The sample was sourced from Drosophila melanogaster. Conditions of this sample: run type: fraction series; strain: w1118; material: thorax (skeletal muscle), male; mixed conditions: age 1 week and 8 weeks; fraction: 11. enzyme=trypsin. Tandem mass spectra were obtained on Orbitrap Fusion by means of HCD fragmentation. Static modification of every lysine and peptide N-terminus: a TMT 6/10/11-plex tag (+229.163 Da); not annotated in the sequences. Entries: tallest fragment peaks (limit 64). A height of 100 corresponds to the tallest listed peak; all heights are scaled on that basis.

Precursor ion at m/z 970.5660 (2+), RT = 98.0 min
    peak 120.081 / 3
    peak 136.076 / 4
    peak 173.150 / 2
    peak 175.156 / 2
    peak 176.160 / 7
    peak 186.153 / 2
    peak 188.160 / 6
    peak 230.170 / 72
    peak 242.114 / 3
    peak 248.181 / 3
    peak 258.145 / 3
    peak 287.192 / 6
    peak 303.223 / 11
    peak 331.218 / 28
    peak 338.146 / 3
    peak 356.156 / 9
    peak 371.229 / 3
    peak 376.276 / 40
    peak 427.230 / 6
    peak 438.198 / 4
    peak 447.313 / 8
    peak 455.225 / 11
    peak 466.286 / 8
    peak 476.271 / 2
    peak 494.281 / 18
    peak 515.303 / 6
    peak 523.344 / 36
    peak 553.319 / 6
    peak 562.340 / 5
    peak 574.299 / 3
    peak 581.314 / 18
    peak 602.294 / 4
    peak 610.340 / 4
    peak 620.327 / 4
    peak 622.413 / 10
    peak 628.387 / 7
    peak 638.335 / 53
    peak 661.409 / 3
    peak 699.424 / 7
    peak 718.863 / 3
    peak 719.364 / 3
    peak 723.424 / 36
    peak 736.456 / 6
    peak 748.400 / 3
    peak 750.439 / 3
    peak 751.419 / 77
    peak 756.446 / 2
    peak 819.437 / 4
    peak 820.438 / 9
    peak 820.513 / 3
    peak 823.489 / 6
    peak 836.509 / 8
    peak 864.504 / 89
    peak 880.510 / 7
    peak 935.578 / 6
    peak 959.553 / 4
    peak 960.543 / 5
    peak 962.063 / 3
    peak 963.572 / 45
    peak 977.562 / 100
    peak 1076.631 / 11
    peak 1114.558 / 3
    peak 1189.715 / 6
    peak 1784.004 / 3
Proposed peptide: TYSGILVPGSNVFK, probability 99%
Elemental formula: C85[13C]8H148N18[15N]2O24; Calculated monoisotopic mass: 1939.1184 Da; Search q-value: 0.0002; Precursor neutral mass: 1939.117 Da
Fragment assignments: 977.562 y(7); 864.504 b(6); 751.419 b(5); 230.170 intact tag; 638.335 b(4); 963.572 b(7); 376.276 y(1); 523.344 y(2); 723.424 a(5); 331.218 b(1); 581.314 b(3); 494.281 b(2); 1076.631 y(8); 303.223 a(1); 455.225 int. PGSNV; 622.413 y(3); 356.156 int. PGSN; 836.509 a(6); 466.286 a(2); 880.510 y(6); 935.578 a(7); 736.456 y(4); 1189.715 y(9); 823.489 y(5); 553.319 a(3); 960.543 y(7)-17; 136.076 Y immonium; 620.327 b(4)-18; 959.553 y(7)-18; 610.340 a(4); 602.294 int. PGSNVF; 120.081 F immonium; 258.145 int. SGI; 371.229 int. SGIL; 242.114 int. PGS; 476.271 b(2)-18